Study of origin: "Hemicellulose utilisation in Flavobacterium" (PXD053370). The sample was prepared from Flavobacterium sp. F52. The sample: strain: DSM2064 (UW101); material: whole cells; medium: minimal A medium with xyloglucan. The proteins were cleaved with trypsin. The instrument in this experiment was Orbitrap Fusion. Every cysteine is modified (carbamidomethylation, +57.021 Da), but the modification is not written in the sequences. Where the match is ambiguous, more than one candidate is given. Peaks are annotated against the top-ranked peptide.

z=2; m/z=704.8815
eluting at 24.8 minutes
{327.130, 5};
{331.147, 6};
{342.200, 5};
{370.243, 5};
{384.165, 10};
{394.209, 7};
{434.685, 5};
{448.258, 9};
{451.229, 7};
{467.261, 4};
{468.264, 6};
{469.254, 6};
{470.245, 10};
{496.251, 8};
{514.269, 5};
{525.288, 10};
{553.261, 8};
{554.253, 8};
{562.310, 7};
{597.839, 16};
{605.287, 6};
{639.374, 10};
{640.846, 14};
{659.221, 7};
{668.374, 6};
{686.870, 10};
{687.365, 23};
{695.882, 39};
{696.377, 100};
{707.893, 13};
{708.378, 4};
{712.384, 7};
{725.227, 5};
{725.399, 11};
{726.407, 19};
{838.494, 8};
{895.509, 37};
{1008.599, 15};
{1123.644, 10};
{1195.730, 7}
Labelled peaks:
y4: 525.288
y6 +SI: 725.399
y7 +L: 838.494
y8 +G: 895.509
y8(2+): 448.258
y9 +I: 1008.599
y13(2+): 640.846
b6: 514.269
y6-NH3: 708.378
b4-NH3: 327.130
b6-H2O: 496.251
b7-NH3: 554.253
prec-H2O(2+): 695.882
prec-NH3(2+): 696.377
Leading candidate: QSAGGIGLSIHNVR (0.90)
Modifications: none
Elemental formula: C59H101N21O19
Intensity explained: 55%
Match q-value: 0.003